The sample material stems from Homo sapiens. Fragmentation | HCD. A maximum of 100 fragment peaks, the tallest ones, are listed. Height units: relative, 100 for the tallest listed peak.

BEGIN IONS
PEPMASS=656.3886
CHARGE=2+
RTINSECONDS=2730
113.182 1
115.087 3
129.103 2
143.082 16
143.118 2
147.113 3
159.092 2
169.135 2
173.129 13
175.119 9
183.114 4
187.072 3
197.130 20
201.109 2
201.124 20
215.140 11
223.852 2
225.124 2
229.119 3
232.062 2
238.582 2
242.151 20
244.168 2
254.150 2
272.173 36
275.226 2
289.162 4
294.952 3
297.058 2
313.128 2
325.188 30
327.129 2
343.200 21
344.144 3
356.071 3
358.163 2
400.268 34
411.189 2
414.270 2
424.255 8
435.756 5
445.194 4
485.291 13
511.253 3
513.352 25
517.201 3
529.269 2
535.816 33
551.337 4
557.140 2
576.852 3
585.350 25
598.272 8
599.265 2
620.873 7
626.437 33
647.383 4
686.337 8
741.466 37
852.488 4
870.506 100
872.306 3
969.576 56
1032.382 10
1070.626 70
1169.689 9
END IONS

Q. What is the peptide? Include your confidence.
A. AAVTVEDLIKPR, very strong

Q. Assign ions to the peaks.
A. {"115.087": "a2+", "143.082": "b2+", "173.129": "internal VT-CO", "175.119": "y1+", "183.114": "internal VT-H2O", "201.124": "internal VT", "229.119": "internal VE", "242.151": "b3+", "272.173": "y2+", "325.188": "b4-H2O+", "343.200": "b4+", "344.144": "internal VED", "358.163": "internal EDL", "400.268": "y3+", "424.255": "b5-H2O+", "435.756": "y7++", "445.194": "internal TVED", "485.291": "y8++", "513.352": "y4+", "535.816": "y9++", "585.350": "y10++", "620.873": "y11++", "626.437": "y5+", "647.383": "parent-H2O++", "686.337": "b7+", "741.466": "y6+", "870.506": "y7+", "969.576": "y8+", "1070.626": "y9+", "1169.689": "y10+"}

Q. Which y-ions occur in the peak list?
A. y1, y2, y3, y4, y5, y6, y7, y8, y9, y10 and y11.

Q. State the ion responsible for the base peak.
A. m/z: 870.506 | Ion: y7+ | Description: the last 7 residues (EDLIKPR), charge 1+